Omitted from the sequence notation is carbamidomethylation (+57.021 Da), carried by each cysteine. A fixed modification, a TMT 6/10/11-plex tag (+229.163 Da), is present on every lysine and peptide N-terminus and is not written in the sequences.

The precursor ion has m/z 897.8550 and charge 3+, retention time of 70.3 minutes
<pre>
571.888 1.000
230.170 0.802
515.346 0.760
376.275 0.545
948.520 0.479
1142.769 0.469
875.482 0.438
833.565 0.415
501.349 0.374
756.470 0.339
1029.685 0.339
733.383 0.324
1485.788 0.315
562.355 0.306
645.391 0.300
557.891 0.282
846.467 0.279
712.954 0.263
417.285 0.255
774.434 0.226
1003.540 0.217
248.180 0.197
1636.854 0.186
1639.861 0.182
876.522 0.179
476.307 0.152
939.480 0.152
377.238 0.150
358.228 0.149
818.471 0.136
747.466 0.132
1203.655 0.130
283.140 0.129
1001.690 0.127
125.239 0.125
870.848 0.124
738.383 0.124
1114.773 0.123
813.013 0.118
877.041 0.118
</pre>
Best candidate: FVKPVLPGQSLQTEM(+15.99)WK 99%
Modified residues: oxidation on M15 | Chemical formula: C117[13C]12H206N25[15N]3O31S | Monoisotopic mass: 2690.5438 Da | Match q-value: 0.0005 | Measured neutral mass: 2690.543 Da
Labelled peaks:
mz,ion
376.275,y1
562.355,y2
939.480,y5
377.238,b1
476.307,b2
833.565,b3
417.285,b3++
1029.685,b5
515.346,b5++
1142.769,b6
571.888,b6++
712.954,b9++
756.470,b10++
813.013,b11++
877.041,b12++
645.391,y3-CH4SO
774.434,y4-CH4SO
875.482,y5-CH4SO
1003.540,y6-CH4SO
1203.655,y8-CH4SO
1485.788,y11-CH4SO
747.466,b10-H2O++
1001.690,a5
1114.773,a6
876.522,p-CH4SO+++
283.140,internal PGQ
230.170,tag ion
Another precursor seems to contribute: QGFGNLPICMAK (2+, m/z 897.49): b5 733.383, y4 738.383, b6 846.467, y6 948.520

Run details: Sample species: Gadus morhua. The sample: material: liver. The digestion used trypsin. How were the spectra acquired? On Q Exactive, using HCD.